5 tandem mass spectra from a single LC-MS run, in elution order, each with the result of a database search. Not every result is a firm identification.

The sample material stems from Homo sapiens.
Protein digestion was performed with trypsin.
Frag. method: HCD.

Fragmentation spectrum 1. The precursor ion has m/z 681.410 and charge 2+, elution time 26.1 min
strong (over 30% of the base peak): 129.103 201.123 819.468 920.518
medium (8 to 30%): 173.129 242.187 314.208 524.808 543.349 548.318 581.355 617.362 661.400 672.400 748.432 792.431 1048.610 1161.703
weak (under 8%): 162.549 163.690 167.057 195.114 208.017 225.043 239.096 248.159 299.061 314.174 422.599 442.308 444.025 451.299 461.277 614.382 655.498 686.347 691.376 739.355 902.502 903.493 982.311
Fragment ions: 248.159 y2, 461.277 y4, 548.318 y5, 661.400 y6, 748.432 y7, 819.468 y8, 920.518 y9, 1048.610 y10, 524.808 y10 2+, 1161.703 y11, 581.355 y11 2+, 201.123 b2, 314.208 b3, 442.308 b4, 543.349 b5, 614.382 b6, 129.103 y1-H2O, 902.502 y9-H2O, 903.493 y9-NH3, 173.129 a2, 672.400 p-H2O 2+, 242.187 int. LK
Peptide call: SLLKTASLSGRTK - almost certain, 99%

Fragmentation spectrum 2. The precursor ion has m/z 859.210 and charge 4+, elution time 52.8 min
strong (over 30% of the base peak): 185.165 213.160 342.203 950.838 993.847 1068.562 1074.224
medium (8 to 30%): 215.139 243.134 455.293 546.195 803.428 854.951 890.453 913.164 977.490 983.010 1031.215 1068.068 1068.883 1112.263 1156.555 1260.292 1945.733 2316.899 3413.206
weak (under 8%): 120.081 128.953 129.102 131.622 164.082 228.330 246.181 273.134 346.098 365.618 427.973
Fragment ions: 246.181 y2, 803.428 y8, 890.453 y9, 977.490 y10, 983.010 y19 2+, 1068.068 y21 2+, 950.838 y27 3+, 993.847 y28 3+, 1112.263 y31 3+, 213.160 b2, 342.203 b3, 455.293 b4, 129.102 y1-H2O, 185.165 a2, 854.951 p-NH3 4+, 215.139 int. IE-CO, 243.134 int. IE, 120.081 immonium F
Peptide call: VIELENWTEGKGLIVRGAKN[Deamidated]TFSSGSDLNAVK - about even, 45% / VIELENWTEGKGLIVRGAKNTFSSGSDLNAVK as its M+1 isotope - about even, 40% / anything else - less likely, 15%

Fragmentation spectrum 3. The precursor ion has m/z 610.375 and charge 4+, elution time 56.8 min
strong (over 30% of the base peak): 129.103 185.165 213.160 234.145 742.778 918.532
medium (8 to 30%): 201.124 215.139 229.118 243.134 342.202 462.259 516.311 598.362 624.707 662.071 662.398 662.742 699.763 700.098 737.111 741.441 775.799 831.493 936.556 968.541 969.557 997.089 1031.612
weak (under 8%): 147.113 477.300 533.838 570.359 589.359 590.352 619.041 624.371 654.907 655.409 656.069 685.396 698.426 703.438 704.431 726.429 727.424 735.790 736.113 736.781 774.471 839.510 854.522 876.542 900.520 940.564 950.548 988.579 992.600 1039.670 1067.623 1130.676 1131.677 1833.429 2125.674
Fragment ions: 147.113 y1, 234.145 y2, 462.259 y4, 590.352 y5, 703.438 y6, 774.471 y7, 831.493 y8, 918.532 y9, 1031.612 y10, 516.311 y10 2+, 1130.676 y11, 624.371 y18 3+, 992.600 y19 2+, 662.071 y19 3+, 699.763 y20 3+, 742.778 y21 3+, 775.799 y22 3+, 213.160 b2, 342.202 b3, 1067.623 b10, 654.907 b12 2+, 704.431 b13 2+, 735.790 b21 3+, 129.103 y1-H2O, 900.520 y9-H2O, 185.165 a2, 201.124 int. LS, 215.139 int. EI-CO, 229.118 int. VE, 243.134 int. EI, 655.409 b12 2+ M+1, 700.098 y20 3+ M+1, 1131.677 y11 M+1
Peptide call: LVEIIGSRQALKVLSGALKLDSK - almost certain, 98%

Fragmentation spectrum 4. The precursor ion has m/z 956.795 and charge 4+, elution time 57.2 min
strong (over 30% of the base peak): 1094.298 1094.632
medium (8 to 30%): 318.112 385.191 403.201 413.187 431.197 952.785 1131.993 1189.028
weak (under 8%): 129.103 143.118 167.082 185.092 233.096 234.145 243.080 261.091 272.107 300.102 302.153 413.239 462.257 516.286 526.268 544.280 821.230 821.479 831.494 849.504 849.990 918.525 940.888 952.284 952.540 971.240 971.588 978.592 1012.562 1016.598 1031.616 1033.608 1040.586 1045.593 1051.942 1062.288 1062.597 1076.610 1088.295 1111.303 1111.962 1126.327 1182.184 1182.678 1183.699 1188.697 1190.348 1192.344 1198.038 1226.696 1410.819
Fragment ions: 234.145 y2, 462.257 y4, 831.494 y8, 918.525 y9, 1031.616 y10, 1094.298 y31 3+, 1131.993 y32 3+, 1188.697 y34 3+, 261.091 b2, 318.112 b3, 431.197 b4, 544.280 b5, 1226.696 b35 3+, 129.103 y1-H2O, 243.080 b2-H2O, 300.102 b3-H2O, 413.187 b4-H2O, 526.268 b5-H2O, 233.096 a2, 403.201 a4, 516.286 a5, 952.284 p-H2O 4+, 952.540 p-NH3 4+, 302.153 int. MGI, 413.239 int. EIIG, 952.785 p-NH3 4+ M+1, 1094.632 y31 3+ M+1, 1189.028 y34 3+ M+1
Peptide call: EMGIIPSWGGTTRLVEIIGSRQALKVLSGALKLDSK - highly likely, 90%

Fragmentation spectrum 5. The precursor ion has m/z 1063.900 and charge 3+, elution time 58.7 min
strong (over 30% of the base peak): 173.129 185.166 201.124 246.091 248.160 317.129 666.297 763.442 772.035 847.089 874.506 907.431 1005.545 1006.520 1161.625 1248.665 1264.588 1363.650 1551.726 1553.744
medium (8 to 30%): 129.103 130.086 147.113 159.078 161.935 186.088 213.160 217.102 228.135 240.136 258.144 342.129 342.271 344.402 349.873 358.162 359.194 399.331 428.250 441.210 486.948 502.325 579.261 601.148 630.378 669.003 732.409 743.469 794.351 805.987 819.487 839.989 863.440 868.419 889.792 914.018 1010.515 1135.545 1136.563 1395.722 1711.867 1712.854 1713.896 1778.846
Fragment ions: 147.113 y1, 248.160 y2, 579.261 y5, 666.297 y6, 794.351 y7, 907.431 y8, 1006.520 y9, 1135.545 y10, 1264.588 y11, 1363.650 y12, 1551.726 y14, 1778.846 y16, 213.160 b2, 428.250 b5, 819.487 b16 2+, 129.103 y1-H2O, 130.086 y1-NH3, 359.194 y3-H2O, 185.166 a2, 240.136 int. LSG-H2O, 258.144 int. LSG, 358.162 int. VEE
Peptide call: VLSGALKLDSKNALNIGMVEEVLQSSDETK as its M+1 isotope - highly likely, 85% / anything else - less likely, 15%